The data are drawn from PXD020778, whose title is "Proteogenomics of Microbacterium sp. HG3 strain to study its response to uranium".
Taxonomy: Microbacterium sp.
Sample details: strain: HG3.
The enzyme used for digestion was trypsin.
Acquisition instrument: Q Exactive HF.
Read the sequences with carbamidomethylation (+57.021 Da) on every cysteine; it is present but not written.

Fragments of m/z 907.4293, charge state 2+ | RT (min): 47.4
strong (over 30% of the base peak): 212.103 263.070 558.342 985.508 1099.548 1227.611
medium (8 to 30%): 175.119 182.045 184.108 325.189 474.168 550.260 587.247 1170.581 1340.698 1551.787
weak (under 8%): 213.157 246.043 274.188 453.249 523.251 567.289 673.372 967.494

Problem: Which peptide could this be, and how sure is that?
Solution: DM(ox)PNLGANPTNDGNLVR, 99%

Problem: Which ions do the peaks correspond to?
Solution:
y9	985.508
y12	1227.611
internal-PN	212.103
y10	1099.548
b2	263.070
y5	558.342
y1	175.119
y13	1340.698
y11	1170.581
internal-PNL	325.189
y15	1551.787
b4	474.168
b5	587.247
internal-PN-CO	184.108
internal-PNLGAN	567.289
b5-CH4SO	523.251
internal-PNLGA	453.249
y2	274.188
y6	673.372
y9-H2O	967.494

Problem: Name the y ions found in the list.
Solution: y1, y2, y5, y6, y9, y10, y11, y12, y13 and y15.

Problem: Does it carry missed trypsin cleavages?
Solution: Count: 0.

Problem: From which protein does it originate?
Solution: Ribosome-recycling factor (frr, A0A4Y4B2C8, Microbacterium maritypicum), residues 84 to 100.